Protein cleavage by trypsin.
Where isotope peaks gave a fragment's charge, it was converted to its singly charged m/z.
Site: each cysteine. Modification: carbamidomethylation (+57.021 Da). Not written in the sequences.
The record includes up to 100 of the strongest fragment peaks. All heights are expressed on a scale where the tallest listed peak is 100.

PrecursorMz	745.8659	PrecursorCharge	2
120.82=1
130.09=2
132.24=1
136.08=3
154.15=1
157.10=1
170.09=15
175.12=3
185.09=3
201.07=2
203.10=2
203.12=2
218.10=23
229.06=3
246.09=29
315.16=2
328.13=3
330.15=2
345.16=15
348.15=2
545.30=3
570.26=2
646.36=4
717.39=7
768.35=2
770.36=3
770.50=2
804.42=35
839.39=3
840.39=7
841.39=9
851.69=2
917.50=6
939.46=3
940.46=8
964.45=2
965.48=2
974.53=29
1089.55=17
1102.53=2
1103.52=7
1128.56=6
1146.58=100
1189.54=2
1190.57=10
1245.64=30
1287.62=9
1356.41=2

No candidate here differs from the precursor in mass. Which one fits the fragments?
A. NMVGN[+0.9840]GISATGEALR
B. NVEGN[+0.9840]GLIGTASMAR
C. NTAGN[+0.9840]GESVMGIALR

NMVGN[+0.9840]GISATGEALR, labeled A.

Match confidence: very high, 99%
Labelled peaks:
175.12: y1 +R
545.30: y5
646.36: y6 +T
717.39: y7 +A
804.42: y8 +S
917.50: y9 +I
974.53: y10 +G
1089.55: y11 +N[+0.9840]
1146.58: y12 +G
1245.64: y13 +V
246.09: b2 +NM
345.16: b3 +V
1128.56: y12-H2O
229.06: b2-NH3
328.13: b3-NH3
218.10: a2
157.10: internal VG